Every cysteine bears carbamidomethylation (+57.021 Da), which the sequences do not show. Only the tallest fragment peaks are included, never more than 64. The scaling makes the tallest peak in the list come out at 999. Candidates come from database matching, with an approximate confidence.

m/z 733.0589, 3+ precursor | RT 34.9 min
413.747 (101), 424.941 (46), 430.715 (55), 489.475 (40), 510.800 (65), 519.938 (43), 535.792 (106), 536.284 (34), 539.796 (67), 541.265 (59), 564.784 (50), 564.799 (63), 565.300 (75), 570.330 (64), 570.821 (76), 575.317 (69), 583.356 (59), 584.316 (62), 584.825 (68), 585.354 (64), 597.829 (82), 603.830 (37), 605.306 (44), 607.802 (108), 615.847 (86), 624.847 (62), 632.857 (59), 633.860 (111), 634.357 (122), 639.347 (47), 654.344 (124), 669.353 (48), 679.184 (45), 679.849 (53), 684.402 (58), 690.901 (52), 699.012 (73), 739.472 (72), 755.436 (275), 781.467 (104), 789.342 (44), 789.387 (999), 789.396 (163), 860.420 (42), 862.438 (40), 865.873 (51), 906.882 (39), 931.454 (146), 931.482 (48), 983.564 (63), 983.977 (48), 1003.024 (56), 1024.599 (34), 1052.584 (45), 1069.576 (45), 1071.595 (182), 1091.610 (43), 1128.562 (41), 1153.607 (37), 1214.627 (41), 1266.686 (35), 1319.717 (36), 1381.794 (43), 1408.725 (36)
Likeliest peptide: VRDVITALDSPVAAPSANTSGR (90%)
Chemical formula: C92H157N29O33
Backbone bonds with an ion: 10 of 21
From protein: Threonylcarbamoyl-AMP synthase (BruAb1_0428, Q57EW0)
Position in protein: 128-149
Species: Brucella abortus
Residues whose order the peaks leave open: V1-I5, L8-D9, P15-S16, A17-R22
Peaks accounted for:
413.747 101 none
424.941 46 none
430.715 55 y9(2+)
489.475 40 none
510.800 65 none
519.938 43 none
535.792 106 b10(2+)
536.284 34 none
539.796 67 none
541.265 59 none
564.784 50 none
564.799 63 none
565.300 75 none
570.330 64 none
570.821 76 none
575.317 69 b11-H2O(2+)
583.356 59 b5
584.316 62 b11(2+)
584.825 68 none
585.354 64 none
597.829 82 none
603.830 37 none
605.306 44 y6
607.802 108 y13(2+)
615.847 86 none
624.847 62 b12-H2O(2+)
632.857 59 none
633.860 111 b12(2+)
634.357 122 b12(2+) M+1
639.347 47 none
654.344 124 none
669.353 48 none
679.184 45 none
679.849 53 none
684.402 58 b6
690.901 52 none
699.012 73 none
739.472 72 none
755.436 275 b7
781.467 104 none
789.342 44 none
789.387 999 y8
789.396 163 none
860.420 42 y9
862.438 40 none
865.873 51 none
906.882 39 none
931.454 146 y10
931.482 48 b19-NH3(2+)
983.564 63 b9
983.977 48 none
1003.024 56 b21-H2O(2+)
1024.599 34 none
1052.584 45 b10-H2O
1069.576 45 none
1071.595 182 none
1091.610 43 none
1128.562 41 none
1153.607 37 none
1214.627 41 y13
1266.686 35 b12
1319.717 36 b13-H2O
1381.794 43 none
1408.725 36 none

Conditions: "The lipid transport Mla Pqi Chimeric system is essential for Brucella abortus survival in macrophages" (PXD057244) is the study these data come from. Taxonomy: Brucella abortus. Recorded for this sample: material: cell lysate; extract: Strep-tag affinity pull-down of MpcA (MagStrep XT beads). Enzymatic digestion was performed using trypsin. Source instrument: timsTOF Pro.